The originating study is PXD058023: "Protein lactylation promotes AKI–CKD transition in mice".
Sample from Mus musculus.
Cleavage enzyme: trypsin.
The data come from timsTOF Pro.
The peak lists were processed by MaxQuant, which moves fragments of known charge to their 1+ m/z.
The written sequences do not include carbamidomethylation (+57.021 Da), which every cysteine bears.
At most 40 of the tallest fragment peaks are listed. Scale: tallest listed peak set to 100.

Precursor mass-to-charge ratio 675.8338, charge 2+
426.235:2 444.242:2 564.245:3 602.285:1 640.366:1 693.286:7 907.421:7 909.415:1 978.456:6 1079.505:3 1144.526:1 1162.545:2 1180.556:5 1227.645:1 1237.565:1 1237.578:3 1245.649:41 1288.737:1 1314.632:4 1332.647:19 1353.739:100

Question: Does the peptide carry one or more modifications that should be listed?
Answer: Yes, it is modified: hydroxyisobutyrylation on K6.

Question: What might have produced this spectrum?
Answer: LGTTAK[hydroxyisobutyryl]EEMER (0.90)

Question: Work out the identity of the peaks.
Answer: 564.25 -> y4, 693.29 -> y5 +E, 907.42 -> y6 +K[hydroxyisobutyryl], 978.46 -> y7 +A, 1079.51 -> y8 +T, 1180.56 -> y9 +T, 1237.58 -> y10 +G, 444.24 -> b5, 1162.55 -> y9-H2O, 426.24 -> b5-H2O, 640.37 -> b6-H2O

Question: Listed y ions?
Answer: y4, y5, y6, y7, y8, y9 and y10.